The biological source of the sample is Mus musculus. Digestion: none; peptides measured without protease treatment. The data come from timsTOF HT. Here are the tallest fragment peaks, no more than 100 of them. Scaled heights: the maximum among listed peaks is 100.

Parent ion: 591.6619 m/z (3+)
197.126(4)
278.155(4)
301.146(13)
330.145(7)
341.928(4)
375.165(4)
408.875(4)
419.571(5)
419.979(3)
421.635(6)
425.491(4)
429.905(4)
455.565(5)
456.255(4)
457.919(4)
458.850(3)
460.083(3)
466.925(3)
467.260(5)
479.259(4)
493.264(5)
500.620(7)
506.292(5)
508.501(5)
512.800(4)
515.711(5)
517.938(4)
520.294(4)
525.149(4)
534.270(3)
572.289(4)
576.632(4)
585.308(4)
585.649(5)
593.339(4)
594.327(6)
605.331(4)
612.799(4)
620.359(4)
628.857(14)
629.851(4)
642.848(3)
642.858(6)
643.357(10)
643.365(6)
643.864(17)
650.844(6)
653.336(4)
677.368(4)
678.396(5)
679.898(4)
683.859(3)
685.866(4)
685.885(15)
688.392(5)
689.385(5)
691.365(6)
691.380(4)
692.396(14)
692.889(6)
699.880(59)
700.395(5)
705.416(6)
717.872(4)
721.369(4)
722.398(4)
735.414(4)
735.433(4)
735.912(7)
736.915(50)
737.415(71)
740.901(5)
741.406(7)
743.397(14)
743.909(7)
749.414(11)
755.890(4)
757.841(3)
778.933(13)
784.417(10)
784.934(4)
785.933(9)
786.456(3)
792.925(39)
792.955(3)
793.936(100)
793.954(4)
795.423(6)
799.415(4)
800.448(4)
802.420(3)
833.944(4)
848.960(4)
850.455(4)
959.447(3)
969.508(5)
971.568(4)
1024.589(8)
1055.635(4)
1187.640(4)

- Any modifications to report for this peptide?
  No, none.

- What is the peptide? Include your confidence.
  SVNPYLQGKRLDNVVA [98%]

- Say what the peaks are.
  {"301.146": "b3", "375.165": "int NPY", "585.649": "precursor-H2O+++", "628.857": "b11++", "677.368": "b12-H2O++", "688.392": "y12++", "736.915": "y13++", "737.415": "y13++ isotope", "743.397": "b13++", "784.417": "b14-NH3++", "784.934": "y14-H2O++", "786.456": "y7", "792.925": "b14++", "793.936": "y14++", "802.420": "b7", "833.944": "b15-NH3++", "969.508": "b9-H2O", "971.568": "y9"}

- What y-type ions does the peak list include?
  y7, y9, y12, y13 and y14.

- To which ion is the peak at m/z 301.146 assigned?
  For m/z 301.146, the assignment is b3: the first 3 residues (SVN), charge 1+.

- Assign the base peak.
  The ion at m/z 793.936 is y14++, corresponding to the last 14 residues (NPYLQGKRLDNVVA), charge 2+.